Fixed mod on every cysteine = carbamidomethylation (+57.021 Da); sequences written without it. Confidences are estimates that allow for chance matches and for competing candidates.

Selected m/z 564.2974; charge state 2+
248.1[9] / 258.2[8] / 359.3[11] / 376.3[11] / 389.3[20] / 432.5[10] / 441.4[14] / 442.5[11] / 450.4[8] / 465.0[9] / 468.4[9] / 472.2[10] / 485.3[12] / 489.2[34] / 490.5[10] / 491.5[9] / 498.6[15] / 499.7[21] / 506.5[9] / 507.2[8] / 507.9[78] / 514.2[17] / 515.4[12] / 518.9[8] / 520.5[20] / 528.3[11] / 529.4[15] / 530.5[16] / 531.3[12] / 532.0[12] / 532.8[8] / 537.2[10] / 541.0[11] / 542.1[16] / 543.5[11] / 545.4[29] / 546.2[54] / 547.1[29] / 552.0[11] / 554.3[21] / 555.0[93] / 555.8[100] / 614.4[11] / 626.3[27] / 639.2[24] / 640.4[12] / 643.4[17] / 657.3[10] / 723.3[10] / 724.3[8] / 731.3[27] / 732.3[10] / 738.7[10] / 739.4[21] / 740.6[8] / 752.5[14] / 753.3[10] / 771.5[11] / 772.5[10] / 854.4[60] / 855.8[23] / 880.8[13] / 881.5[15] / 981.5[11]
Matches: {"ICDLHLQTK": "very strong"}
Calculated mass: 1126.5805 Da | Precursor error: -0.2 ppm | Bonds covered: 8 of 8 | Protein match: Interferon-activable protein 202 (Ifi202, Q9R002) | Position in protein: 356-364 | Taxon: Mus musculus
Assigned peaks:
y2: 248.1
y3: 376.3
y4: 489.2
y5: 626.3
y6: 739.4
y7: 854.4
y8++: 507.9
b3: 389.3
b5: 639.2
b8: 981.5
y4-NH3: 472.2
precursor-H2O++: 555.0
y6 M+1: 740.6

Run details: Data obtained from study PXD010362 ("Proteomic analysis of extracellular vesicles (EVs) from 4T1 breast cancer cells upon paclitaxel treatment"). The sample comes from Mus musculus. EVs isolated from conditioned EV-depleted medium by sequential ultracentrifugation; 17 µg protein digested in solution, StageTip desalted; nano-RP LC (Ultimate 3000) coupled to LTQ Orbitrap Elite, LC-MS/MS. Conditions of this sample: strain: 4T1; material: extracellular vesicles; treatment: paclitaxel; time: 72 h; medium: EV-depleted medium with 5% FBS. MS/MS acquired on LTQ Orbitrap Elite. Low-resolution MS/MS; allow 0.5 m/z on fragment masses.